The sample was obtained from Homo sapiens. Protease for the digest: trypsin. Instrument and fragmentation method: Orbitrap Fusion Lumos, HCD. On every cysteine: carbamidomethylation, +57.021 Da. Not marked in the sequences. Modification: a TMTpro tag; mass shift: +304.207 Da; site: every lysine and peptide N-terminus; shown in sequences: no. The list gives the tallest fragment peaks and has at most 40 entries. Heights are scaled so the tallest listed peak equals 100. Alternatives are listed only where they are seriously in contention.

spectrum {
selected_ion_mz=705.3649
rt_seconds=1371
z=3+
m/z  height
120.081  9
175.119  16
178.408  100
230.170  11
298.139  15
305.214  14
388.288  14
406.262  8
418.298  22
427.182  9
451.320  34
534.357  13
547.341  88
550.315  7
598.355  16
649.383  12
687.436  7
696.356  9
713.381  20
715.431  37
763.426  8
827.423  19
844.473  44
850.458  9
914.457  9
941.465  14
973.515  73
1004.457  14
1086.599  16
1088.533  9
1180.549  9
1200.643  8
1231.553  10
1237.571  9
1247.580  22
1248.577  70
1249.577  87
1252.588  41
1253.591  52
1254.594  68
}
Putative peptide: IEPAEELNSNDM[+15.9949]K
Match confidence: highly likely, 90%
Modifications: oxidation on M12
Backbone bonds with an ion: 11 of 12
Order not shown by the fragments: P3-A4
Peak identities:
298.139: int EPA
305.214: whole tag
418.298: b1
427.182: int EPAE
451.320: y1
534.357: y2-CH4SO
547.341: b2
598.355: y2
649.383: y3-CH4SO
687.436: a4
696.356: y3-NH3
713.381: y3
715.431: b4
763.426: y4-CH4SO
827.423: y4
844.473: b5
850.458: y5-CH4SO
914.457: y5
973.515: b6
1086.599: b7
1200.643: b8
1253.591: y8-NH3
1254.594: y8-NH3 M+1